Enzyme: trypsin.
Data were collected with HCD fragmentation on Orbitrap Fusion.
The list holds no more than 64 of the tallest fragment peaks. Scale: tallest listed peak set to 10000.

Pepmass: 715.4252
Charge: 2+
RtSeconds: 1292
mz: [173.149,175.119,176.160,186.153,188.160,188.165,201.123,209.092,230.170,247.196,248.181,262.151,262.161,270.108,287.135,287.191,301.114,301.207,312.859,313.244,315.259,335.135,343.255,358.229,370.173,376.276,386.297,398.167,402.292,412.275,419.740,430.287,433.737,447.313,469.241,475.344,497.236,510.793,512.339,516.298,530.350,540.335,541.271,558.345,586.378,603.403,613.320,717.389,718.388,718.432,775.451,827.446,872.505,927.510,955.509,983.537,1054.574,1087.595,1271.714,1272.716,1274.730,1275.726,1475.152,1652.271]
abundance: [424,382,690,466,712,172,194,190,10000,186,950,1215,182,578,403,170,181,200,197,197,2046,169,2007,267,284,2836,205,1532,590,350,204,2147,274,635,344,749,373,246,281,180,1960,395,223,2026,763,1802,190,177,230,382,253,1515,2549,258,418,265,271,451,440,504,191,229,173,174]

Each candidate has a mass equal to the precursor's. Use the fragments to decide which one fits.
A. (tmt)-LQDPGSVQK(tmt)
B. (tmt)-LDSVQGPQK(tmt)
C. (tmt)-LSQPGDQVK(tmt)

(tmt)-LSQPGDQVK(tmt), option C.

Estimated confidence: almost certain
Peak labels: tag ion at 230.170; int PGD at 270.108; int GDQ at 301.114; a1 at 315.259; b1 at 343.255; int SQPG at 370.173; y1 at 376.276; int QPGD at 398.167; a2 at 402.292; b2-H2O at 412.275; b2 at 430.287; y2 at 475.344; int PGDQV at 497.236; a3 at 530.350; b3-H2O at 540.335; b3 at 558.345; y3-NH3 at 586.378; y3 at 603.403; y4 at 718.432; y5 at 775.451; b6 at 827.446; y6 at 872.505; a7 at 927.510; b7 at 955.509; y7-NH3 at 983.537; b8 at 1054.574; y8 at 1087.595